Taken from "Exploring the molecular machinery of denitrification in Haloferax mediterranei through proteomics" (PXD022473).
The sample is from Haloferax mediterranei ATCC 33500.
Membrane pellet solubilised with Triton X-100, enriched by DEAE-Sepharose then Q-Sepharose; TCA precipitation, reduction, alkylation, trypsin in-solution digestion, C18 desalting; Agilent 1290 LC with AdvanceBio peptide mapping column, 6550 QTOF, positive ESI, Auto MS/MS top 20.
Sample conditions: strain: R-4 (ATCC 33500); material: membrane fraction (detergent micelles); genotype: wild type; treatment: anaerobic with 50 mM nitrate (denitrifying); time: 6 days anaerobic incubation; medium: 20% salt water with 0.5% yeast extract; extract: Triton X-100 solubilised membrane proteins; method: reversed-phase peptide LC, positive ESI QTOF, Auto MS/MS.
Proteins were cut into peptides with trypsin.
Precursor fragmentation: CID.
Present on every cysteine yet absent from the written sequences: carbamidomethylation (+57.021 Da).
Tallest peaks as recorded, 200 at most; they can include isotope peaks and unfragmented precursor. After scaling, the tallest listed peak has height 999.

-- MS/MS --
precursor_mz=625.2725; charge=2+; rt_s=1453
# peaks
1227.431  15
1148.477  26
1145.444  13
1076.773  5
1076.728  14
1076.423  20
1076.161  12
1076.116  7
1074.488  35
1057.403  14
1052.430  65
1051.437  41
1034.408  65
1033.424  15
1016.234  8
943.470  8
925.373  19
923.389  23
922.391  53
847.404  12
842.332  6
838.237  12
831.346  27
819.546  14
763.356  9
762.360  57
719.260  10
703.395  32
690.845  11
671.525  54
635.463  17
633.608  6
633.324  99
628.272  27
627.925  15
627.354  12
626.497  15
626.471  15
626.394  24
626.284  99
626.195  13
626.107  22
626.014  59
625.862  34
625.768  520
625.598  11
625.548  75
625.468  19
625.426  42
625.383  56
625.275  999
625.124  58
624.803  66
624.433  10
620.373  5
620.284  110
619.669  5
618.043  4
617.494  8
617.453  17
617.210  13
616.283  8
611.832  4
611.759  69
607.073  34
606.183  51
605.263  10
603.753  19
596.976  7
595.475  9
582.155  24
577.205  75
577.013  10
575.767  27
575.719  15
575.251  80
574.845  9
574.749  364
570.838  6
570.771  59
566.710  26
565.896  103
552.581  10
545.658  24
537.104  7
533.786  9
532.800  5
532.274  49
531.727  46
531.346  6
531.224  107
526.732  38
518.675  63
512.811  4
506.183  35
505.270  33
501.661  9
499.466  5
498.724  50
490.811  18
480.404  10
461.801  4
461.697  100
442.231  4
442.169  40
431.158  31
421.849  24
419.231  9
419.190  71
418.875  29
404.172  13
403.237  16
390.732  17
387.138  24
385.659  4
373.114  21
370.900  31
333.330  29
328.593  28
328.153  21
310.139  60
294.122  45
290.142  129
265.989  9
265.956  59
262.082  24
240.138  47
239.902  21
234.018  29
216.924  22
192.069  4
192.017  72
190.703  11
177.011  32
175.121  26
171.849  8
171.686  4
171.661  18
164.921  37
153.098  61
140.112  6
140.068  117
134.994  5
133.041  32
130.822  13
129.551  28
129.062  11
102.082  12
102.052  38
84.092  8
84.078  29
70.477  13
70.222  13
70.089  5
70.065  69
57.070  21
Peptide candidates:
#1 TPECETLEDR [0.99]
PTMs: only the fixed ones; Elemental formula: C49H80N14O22S; Theoretical neutral mass: 1248.5292 Da; Error: +1.0 ppm; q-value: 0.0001; Stretches of unproven order: none
Fragment assignments:
625.275  p²⁺
574.749  y9²⁺
290.142  y2
461.697  y7²⁺
633.324  y5
575.251  y9²⁺ isotope
419.190  y3
70.065  Imm-P
1034.408  y8-NH3
310.139  b3-H2O
762.360  y6
922.391  y7
532.274  y4
1051.437  y8
133.041  Imm-C(cam)
831.346  b7
175.121  y1
1148.477  y9
923.389  y7 isotope
328.153  b3
1033.424  y8-H2O
1057.403  b9-H2O
616.283  y5-NH3